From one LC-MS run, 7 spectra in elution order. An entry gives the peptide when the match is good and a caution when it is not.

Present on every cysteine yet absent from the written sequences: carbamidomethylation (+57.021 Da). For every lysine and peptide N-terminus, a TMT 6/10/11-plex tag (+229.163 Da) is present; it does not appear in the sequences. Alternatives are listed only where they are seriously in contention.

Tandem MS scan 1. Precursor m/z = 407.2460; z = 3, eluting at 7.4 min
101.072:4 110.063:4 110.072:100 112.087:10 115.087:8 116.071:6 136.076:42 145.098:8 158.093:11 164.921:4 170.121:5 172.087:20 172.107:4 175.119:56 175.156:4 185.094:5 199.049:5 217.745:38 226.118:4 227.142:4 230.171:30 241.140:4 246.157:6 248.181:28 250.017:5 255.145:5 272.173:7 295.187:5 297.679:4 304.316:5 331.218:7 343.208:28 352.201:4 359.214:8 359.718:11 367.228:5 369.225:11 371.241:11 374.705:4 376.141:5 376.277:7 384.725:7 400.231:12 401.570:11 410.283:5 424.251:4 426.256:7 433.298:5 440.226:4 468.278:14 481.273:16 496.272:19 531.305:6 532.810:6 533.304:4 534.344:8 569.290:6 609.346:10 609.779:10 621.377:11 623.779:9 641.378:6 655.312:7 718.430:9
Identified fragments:
immonium H	110.072
y1	175.119
tag ion	230.171
b2	481.273
y3	369.225
precursor-NH3^3	401.570
y1-NH3	158.093
internal-LTR	371.241
y5-NH3	609.346
immonium R-NH3	112.087
b5^2	426.256
y2	272.173
y2-NH3	255.145
b2^2	241.140
y3-NH3	352.201
b3^2	297.679
Ranking:
1) NHLTRPPR - 0.55
2) anything else - 0.45

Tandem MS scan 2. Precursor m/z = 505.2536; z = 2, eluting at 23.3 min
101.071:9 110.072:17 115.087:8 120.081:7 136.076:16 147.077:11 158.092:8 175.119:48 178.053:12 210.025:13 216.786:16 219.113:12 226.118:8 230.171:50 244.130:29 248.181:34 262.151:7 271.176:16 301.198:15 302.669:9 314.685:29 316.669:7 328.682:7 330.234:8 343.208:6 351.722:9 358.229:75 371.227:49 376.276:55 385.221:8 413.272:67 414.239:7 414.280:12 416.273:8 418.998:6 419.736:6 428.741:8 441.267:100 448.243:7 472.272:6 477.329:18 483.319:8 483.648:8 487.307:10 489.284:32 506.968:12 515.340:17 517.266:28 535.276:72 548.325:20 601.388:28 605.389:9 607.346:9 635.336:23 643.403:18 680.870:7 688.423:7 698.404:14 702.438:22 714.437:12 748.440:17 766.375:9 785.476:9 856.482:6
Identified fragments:
b1	358.229
tag ion	230.171
y2	244.130
b4	635.336
immonium Y	136.076
y1	147.077
immonium Q	101.071
b5	766.375
y2-H2O	226.118
a1	330.234
b3	472.272
Ranking:
1) QGGYMPQ - 0.40
2) anything else - 0.60
Looks chimeric with: MSSPPPSPQK, 3+, precursor 505.29. Ions: y1 376.276, b2 448.243, b3 535.276, y3 601.388, y4 688.423, y5 785.476

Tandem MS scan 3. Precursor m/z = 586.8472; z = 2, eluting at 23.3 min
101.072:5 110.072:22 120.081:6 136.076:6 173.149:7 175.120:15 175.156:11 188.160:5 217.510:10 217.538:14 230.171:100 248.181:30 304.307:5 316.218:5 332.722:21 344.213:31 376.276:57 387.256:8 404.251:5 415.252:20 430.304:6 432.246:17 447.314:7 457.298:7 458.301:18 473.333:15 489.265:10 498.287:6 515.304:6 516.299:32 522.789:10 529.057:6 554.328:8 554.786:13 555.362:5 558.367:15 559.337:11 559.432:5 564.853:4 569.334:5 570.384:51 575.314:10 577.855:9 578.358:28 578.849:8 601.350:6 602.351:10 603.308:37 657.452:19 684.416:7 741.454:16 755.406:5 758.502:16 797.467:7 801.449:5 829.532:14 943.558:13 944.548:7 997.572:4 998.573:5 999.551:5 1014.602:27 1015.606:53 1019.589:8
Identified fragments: no assignments
Ranking: unidentified

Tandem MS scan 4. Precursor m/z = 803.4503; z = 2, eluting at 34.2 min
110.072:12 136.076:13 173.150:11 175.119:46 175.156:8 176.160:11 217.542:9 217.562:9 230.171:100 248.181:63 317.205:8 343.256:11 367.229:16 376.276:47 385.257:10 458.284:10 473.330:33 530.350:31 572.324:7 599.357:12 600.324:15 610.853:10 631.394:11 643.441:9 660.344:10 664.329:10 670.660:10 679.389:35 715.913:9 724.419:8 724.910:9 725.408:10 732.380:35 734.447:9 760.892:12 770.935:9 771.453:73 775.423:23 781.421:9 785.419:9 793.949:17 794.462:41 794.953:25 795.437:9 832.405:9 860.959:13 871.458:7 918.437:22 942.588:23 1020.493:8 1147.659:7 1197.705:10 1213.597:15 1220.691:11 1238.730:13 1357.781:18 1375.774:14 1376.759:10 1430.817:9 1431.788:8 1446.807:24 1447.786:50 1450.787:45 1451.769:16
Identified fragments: no assignments
Ranking: not identified

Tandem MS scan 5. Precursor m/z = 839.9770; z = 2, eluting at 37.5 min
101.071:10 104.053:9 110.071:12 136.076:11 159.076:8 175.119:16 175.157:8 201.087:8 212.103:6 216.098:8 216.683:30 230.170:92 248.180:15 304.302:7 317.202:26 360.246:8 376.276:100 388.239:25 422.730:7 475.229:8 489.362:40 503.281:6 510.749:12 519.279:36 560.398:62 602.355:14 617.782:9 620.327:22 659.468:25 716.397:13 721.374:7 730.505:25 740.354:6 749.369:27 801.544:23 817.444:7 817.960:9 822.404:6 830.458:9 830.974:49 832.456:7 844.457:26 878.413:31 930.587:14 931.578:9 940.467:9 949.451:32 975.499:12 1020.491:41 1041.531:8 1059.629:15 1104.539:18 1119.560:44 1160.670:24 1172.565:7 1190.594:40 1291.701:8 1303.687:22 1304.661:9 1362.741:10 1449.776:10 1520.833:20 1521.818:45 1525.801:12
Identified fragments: no assignments
Ranking: no peptide assigned

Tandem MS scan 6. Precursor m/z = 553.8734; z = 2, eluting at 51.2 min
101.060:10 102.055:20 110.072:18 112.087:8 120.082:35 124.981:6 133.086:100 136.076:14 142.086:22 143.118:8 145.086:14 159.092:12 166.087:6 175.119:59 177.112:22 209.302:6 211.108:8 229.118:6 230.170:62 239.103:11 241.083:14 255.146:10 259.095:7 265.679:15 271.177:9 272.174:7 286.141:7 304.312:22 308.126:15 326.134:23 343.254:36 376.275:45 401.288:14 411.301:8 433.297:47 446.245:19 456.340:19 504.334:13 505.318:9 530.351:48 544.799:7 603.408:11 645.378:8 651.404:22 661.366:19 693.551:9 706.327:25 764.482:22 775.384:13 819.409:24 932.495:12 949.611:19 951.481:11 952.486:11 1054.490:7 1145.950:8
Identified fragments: no assignments
Ranking: not identified

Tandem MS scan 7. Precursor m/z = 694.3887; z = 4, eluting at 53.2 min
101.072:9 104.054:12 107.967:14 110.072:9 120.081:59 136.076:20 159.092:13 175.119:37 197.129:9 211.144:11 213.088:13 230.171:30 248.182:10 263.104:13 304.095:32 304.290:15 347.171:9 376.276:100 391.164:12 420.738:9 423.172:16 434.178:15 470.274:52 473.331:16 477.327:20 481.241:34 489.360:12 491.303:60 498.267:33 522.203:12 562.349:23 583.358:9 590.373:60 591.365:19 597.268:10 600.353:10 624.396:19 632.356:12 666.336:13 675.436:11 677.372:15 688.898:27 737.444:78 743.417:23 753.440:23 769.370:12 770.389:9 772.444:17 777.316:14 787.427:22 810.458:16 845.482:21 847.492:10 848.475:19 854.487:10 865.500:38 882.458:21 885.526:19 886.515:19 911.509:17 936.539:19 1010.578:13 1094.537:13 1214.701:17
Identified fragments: no assignments
Ranking: unknown

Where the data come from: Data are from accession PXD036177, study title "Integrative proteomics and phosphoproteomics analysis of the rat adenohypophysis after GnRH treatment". This one is from Rattus norvegicus. Conditions of this sample: material: adenohypophysis; multiplexed conditions: negative control and GnRH (gonadorelin) treated. The digesting enzyme was trypsin. Data were collected with HCD fragmentation on Q Exactive HF.